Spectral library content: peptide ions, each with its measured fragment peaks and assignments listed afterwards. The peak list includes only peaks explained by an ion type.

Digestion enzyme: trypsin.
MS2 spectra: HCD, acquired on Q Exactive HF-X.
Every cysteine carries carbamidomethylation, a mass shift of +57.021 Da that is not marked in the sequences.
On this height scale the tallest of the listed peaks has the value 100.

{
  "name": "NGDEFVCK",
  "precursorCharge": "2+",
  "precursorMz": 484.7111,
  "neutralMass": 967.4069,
  "peak_list": [[72.08,9.2,"immonium V"],[84.04,2.7,"immonium E-H2O"],[84.08,13.7,"immonium K-NH3"],[87.06,51.7,"a1"],[88.04,66.6,"immonium D"],[102.06,14.6,"immonium E"],[120.08,20.0,"immonium F"],[129.10,18.5,"y1-H2O"],[130.09,14.3,"y1-NH3"],[133.04,11.8,"immonium C(cam)"],[144.08,21.0,"a2"],[145.06,5.0,"GD-CO internal"],[147.11,36.3,"y1"],[154.06,2.4,"b2-H2O"],[155.05,6.2,"b2-NH3"],[172.07,38.3,"b2"],[173.06,9.4,"GD internal"],[245.08,4.5,"DE internal"],[247.14,3.2,"FV internal"],[260.11,9.3,"VC internal"],[269.09,3.4,"b3-H2O"],[270.07,12.1,"b3-NH3"],[277.12,3.3,"EF internal"],[287.10,9.7,"b3"],[289.13,9.9,"y2-H2O"],[302.10,2.4,"GDE internal"],[307.14,100.0,"y2"],[392.14,5.8,"DEF internal"],[399.11,3.3,"b4-NH3"],[406.21,48.1,"y3"],[475.71,5.9,"precursor-H2O++"],[546.19,3.4,"b5-NH3"],[553.28,29.7,"y4"],[664.31,11.0,"y5-H2O"],[682.32,27.5,"y5"],[797.35,9.5,"y6"],[854.38,14.5,"y7"]]
}
Estimated probability: 99%

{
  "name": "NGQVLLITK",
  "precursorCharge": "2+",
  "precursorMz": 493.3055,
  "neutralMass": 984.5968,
  "peak_list": [[72.08,37.1,"immonium V"],[74.06,10.8,"immonium T"],[84.04,43.6,"immonium Q-NH3"],[84.08,23.9,"immonium K-NH3"],[86.10,100.0,"immonium L/I"],[87.06,8.8,"a1"],[101.07,36.5,"immonium Q"],[129.10,26.5,"y1-H2O"],[130.09,12.4,"y1-NH3"],[147.11,27.5,"y1"],[172.07,7.5,"b2"],[248.16,12.8,"y2"],[283.10,6.2,"b3-NH3"],[300.13,7.1,"b3"],[361.24,6.4,"y3"],[587.42,8.1,"y5"],[686.48,9.1,"y6"]]
}
Estimated probability: 99%

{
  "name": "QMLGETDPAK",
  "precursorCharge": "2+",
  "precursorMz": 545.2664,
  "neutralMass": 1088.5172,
  "peak_list": [[84.04,9.9,"immonium E-H2O"],[84.08,13.7,"immonium K-NH3"],[86.10,84.5,"immonium L/I"],[101.07,13.7,"a1"],[104.05,15.3,"immonium M"],[129.10,20.9,"y1-H2O"],[130.09,8.4,"y1-NH3"],[147.11,30.0,"y1"],[169.10,6.2,"PA internal"],[171.11,6.1,"LG internal"],[187.07,6.6,"GE internal"],[201.12,12.2,"y2-NH3"],[218.15,11.1,"y2"],[232.11,19.5,"a2"],[242.10,16.9,"b2-H2O"],[243.08,5.5,"b2-NH3"],[260.10,14.1,"b2"],[300.15,9.7,"LGE internal"],[315.20,100.0,"y3"],[355.18,3.6,"b3-H2O"],[356.16,10.9,"b3-NH3"],[373.19,4.1,"b3"],[413.18,3.3,"b4-NH3"],[415.72,3.4,"y8++"],[430.23,5.5,"y4"],[531.28,16.6,"y5"],[536.26,22.2,"precursor-H2O++"],[660.32,5.7,"y6"],[699.34,3.6,"y7-H2O"],[717.34,51.2,"y7"],[757.32,27.2,"b7-H2O"],[830.42,26.4,"y8"],[925.40,4.0,"b9-H2O"],[961.47,4.1,"y9"]]
}
Estimated probability: 99%

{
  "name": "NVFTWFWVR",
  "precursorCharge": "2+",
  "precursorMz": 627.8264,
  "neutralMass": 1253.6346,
  "peak_list": [[120.08,51.5,"immonium F"],[175.12,25.9,"y1"],[186.12,100.0,"a2"],[197.10,15.1,"b2-NH3"],[214.12,28.8,"b2"],[249.12,8.4,"FT internal"],[361.19,6.0,"b3"],[460.26,7.3,"y3"],[607.34,19.2,"y4"],[793.42,17.3,"y5"],[894.46,26.4,"y6"],[1041.53,52.5,"y7"]]
}
Estimated probability: 99%

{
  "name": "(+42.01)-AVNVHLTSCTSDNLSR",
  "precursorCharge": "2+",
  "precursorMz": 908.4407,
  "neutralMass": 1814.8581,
  "peak_list": [[175.12,23.3,"y1"],[201.12,7.7,"LS internal"],[213.12,27.1,"b2"],[214.12,41.1,"VN internal"],[251.15,17.1,"HL internal"],[262.15,6.9,"y2"],[299.17,7.1,"a3"],[327.17,81.2,"b3"],[398.24,11.3,"a4"],[426.23,40.3,"b4"],[464.26,6.9,"NVHL internal"],[489.28,35.9,"y4"],[563.29,81.6,"b5"],[676.38,29.8,"b6"],[686.82,11.0,"y12-H2O++"],[691.32,7.7,"y6"],[695.82,50.2,"y12++"],[745.35,8.3,"y13++"],[777.42,8.2,"b7"],[792.38,12.9,"y7"],[802.37,13.5,"y14++"],[802.87,17.9,"y14++ isotope"],[851.90,10.6,"y15++"],[899.42,15.8,"precursor-H2O++"],[899.93,38.1,"precursor-NH3++"],[952.42,11.9,"y8"],[1039.44,39.4,"y9"],[1140.49,100.0,"y10"],[1253.57,75.3,"y11"],[1390.64,62.2,"y12"]]
}
Estimated probability: 99%